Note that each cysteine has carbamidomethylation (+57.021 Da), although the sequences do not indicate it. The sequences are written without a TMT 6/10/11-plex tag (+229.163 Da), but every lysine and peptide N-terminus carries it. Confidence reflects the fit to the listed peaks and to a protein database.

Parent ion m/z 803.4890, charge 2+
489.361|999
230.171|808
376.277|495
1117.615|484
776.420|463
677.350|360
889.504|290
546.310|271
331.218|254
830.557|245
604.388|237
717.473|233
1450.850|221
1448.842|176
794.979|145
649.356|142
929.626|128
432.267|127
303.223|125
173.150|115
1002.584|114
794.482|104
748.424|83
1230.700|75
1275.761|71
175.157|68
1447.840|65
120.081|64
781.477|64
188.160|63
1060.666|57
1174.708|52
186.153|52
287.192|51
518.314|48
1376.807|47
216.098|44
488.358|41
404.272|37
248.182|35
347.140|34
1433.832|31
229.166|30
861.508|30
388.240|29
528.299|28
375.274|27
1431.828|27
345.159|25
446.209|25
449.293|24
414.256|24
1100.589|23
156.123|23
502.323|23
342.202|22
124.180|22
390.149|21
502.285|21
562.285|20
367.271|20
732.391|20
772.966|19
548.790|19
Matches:
1. TTNMVILDIK 99%
Modifications: only the fixed ones
Calculated monoisotopic mass: 1604.9577 Da
Intensity explained: 82%
Measured neutral mass: 1604.963 Da
Order taken from the database: none
Annotated peaks:
489.361|999 [y2+]
230.171|808 [cleaved tag]
376.277|495 [y1+]
1117.615|484 [b8+]
776.420|463 [b5+]
677.350|360 [b4+]
889.504|290 [b6+]
546.310|271 [b3+]
331.218|254 [b1+]
830.557|245 [y5+]
604.388|237 [y3+]
717.473|233 [y4+]
1450.850|221 [?]
1448.842|176 [?]
794.979|145 [precursor-NH3++]
649.356|142 [a4+]
929.626|128 [y6+]
432.267|127 [b2+]
303.223|125 [a1+]
173.150|115 [?]
1002.584|114 [b7+]
794.482|104 [precursor-H2O++]
748.424|83 [a5+]
1230.700|75 [b9+]
1275.761|71 [y9+]
175.157|68 [?]
1447.840|65 [?]
120.081|64 [?]
781.477|64 [?]
188.160|63 [?]
1060.666|57 [y7+]
1174.708|52 [y8+]
186.153|52 [?]
287.192|51 [?]
518.314|48 [a3+]
1376.807|47 [?]
216.098|44 [internal-TN]
488.358|41 [?]
404.272|37 [a2+]
248.182|35 [?]
347.140|34 [internal-TNM]
1433.832|31 [?]
229.166|30 [?]
861.508|30 [a6+]
388.240|29 [?]
528.299|28 [b3-H2O+]
375.274|27 [?]
1431.828|27 [?]
345.159|25 [internal-NMV]
446.209|25 [internal-TNMV]
449.293|24 [?]
414.256|24 [b2-H2O+]
1100.589|23 [b8-NH3+]
156.123|23 [?]
502.323|23 [?]
342.202|22 [internal-ILD]
124.180|22 [?]
390.149|21 [?]
502.285|21 [?]
562.285|20 [?]
367.271|20 [?]
732.391|20 [?]
772.966|19 [?]
548.790|19 [?]

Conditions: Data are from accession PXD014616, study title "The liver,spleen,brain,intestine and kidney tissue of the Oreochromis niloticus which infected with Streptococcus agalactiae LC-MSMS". The sample analysed here came from Oreochromis niloticus niloticus. Recorded for this sample: fraction: 5. Peptides were generated by digestion with trypsin. Instrument = Q Exactive; fragmentation = HCD.